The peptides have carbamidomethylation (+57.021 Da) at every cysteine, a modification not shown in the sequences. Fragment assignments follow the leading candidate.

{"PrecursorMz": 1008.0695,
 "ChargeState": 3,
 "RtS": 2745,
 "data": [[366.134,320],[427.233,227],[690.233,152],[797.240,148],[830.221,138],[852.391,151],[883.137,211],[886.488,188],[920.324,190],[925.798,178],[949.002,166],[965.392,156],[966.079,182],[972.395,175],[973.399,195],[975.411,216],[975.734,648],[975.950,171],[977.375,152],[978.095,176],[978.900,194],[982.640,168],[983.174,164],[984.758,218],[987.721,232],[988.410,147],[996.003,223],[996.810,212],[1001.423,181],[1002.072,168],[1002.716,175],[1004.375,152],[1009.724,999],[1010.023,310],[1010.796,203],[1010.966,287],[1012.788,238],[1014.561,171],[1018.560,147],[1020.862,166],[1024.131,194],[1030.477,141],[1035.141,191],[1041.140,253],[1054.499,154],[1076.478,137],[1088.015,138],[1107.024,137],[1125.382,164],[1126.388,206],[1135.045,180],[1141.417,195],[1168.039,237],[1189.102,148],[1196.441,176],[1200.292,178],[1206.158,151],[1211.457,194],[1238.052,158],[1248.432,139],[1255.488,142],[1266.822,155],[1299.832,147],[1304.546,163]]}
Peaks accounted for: y7 886.488, y8 +Q 1014.561, b14^2 925.798, b18^2 1125.382, b11-H3PO4^2 690.233, b15-H3PO4^2 920.324, precursor-H3PO4^3 975.411, precursor-H2O^3 1002.072
Assignment: HLES[+79.9663]S[+79.9663]DEDEKM[+15.9949]DEESAQIEEVLQR, probability 0.25; or HLES[+79.9663]SDEDEKM[+15.9949]DEES[+79.9663]AQIEEVLQR, probability 0.20; or HLESS[+79.9663]DEDEKM[+15.9949]DEES[+79.9663]AQIEEVLQR, probability 0.20
The site of the modification is ambiguous.
Neutral mass: 3021.187 Da

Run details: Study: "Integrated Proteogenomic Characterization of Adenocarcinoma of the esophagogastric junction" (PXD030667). Source species: Homo sapiens. Enzyme: trypsin. Instrument = autoflex.